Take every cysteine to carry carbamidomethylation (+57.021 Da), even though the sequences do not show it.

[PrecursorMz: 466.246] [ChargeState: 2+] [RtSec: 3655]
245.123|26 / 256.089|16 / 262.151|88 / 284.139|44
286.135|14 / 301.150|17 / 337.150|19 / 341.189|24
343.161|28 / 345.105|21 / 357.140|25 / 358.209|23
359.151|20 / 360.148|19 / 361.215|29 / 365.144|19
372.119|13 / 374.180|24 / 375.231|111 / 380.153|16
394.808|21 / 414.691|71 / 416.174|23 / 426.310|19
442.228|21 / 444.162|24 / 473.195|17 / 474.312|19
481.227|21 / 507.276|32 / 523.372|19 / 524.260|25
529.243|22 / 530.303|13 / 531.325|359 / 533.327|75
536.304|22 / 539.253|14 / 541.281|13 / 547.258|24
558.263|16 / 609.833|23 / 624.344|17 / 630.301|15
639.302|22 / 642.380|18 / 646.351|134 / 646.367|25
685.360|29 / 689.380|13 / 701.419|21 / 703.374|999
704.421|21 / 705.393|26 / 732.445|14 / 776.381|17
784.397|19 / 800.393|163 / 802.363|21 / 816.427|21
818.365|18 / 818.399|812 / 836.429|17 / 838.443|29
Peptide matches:
  LDGDGVISR (99%)
Modified residues: none | Calculated monoisotopic mass: 930.4771 Da | Share of listed intensity explained: 71% | From protein: TonB-linked outer membrane protein, SusC/RagA family (SAMN05444388_102376, A0A1M5J463) | Protein's organism: Flavobacterium johnsoniae | Neutral mass: 930.477 Da | Termini: one end was not made by the enzyme
Fragment ions: y2-NH3+ at 245.12; y2+ at 262.15; b3+ at 286.14; int(DGDG) at 345.11; y3-NH3+ at 358.21; y3+ at 375.23; y5+ at 531.33; b6-H2O+ at 539.25; y6+ at 646.35; y7-H2O+ at 685.36; y7+ at 703.37; y8-H2O+ at 800.39; y8+ at 818.40

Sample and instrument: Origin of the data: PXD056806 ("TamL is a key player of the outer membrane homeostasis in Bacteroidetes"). Origin (species): Flavobacterium johnsoniae. Conditions of this sample: medium: CYE medium. Digestion enzyme: trypsin. The instrument in this experiment was timsTOF Pro.